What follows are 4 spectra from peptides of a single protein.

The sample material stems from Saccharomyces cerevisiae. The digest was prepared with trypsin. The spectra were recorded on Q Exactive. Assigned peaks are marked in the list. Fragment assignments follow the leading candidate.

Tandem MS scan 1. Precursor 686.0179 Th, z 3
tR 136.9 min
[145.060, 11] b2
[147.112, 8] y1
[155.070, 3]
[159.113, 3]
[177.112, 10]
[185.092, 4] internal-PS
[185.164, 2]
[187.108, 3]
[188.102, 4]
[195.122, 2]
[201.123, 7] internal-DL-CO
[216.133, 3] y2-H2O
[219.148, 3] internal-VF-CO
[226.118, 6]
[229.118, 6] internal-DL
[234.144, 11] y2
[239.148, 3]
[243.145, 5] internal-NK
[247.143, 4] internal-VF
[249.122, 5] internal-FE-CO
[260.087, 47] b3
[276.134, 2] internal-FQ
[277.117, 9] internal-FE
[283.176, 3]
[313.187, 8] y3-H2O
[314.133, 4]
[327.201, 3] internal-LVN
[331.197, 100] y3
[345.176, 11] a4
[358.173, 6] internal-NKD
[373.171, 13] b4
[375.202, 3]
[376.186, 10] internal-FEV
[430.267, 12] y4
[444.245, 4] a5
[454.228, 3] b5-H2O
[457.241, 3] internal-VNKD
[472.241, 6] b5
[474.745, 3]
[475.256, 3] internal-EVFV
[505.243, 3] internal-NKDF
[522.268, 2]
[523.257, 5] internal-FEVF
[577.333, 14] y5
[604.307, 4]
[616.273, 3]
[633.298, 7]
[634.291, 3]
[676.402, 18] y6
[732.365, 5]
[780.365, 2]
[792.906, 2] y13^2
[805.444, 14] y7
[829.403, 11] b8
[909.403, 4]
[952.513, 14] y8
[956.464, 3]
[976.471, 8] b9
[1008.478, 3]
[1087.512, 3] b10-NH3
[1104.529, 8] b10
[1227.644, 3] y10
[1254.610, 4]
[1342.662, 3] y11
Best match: SGDLVNKDFQFEVFVPSK (0.99)

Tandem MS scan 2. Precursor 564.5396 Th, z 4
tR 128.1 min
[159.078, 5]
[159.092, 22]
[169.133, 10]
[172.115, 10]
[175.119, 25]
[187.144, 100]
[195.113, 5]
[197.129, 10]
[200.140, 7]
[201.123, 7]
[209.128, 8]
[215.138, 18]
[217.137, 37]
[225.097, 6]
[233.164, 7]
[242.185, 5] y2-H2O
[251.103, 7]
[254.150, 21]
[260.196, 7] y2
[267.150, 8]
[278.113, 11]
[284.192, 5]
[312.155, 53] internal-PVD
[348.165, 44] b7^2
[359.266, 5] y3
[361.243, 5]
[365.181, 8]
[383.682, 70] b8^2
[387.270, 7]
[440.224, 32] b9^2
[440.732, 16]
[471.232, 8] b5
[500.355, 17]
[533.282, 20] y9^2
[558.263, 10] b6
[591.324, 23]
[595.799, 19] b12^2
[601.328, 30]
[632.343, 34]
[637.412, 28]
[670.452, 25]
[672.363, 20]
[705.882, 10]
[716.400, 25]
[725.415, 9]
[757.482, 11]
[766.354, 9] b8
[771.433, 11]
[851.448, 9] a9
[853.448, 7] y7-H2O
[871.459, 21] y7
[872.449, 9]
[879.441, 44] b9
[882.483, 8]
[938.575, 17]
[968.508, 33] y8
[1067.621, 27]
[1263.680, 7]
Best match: RGAADSHAIPVDPPSYFDVLK (0.99)

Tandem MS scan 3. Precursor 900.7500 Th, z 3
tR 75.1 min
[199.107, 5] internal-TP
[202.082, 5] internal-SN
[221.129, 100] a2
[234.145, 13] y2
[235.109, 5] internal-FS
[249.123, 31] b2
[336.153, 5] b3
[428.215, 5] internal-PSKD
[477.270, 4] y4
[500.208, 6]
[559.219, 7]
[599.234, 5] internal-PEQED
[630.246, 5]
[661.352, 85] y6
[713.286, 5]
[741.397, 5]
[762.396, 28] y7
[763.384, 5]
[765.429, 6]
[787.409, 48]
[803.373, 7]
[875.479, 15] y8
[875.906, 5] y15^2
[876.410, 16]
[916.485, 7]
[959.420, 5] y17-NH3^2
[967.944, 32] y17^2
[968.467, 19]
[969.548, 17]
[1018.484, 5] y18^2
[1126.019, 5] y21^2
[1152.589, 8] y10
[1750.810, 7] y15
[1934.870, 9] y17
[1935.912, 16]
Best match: TFSNSGATPSPEQEDNYLTPSKDSK (0.99)

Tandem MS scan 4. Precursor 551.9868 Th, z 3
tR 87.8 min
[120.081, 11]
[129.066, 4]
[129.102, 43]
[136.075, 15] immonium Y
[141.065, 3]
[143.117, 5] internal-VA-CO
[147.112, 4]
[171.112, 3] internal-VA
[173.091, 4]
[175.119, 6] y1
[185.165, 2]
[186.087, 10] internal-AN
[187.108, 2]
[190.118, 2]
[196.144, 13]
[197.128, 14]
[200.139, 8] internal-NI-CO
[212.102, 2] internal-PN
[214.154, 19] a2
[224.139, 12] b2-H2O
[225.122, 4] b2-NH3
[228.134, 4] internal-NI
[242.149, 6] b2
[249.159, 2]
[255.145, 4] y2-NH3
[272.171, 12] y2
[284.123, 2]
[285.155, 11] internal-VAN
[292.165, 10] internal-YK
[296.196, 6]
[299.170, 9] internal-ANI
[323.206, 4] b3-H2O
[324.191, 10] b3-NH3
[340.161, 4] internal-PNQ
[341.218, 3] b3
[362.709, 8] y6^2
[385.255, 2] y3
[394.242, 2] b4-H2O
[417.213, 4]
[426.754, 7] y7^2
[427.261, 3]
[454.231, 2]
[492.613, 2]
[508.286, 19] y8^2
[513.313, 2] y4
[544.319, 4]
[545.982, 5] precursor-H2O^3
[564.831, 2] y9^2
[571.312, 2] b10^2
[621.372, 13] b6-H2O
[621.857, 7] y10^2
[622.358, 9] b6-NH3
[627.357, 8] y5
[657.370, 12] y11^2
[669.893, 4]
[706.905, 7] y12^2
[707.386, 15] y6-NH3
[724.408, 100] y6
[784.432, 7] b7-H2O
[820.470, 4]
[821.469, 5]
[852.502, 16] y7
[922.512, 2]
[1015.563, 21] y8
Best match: QLVANIYKPNQIPR (0.99)

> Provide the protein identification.
Arrestin-related trafficking adapter 6 (ALY1, P36117).

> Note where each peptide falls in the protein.
TFSNSGATPSPEQEDNYLTPSKDSK (243-267), SGDLVNKDFQFEVFVPSK (449-466), QLVANIYKPNQIPR (620-633), RGAADSHAIPVDPPSYFDVLK (671-691).

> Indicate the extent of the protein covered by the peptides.
Covered: 78 of 915 residues = 9%.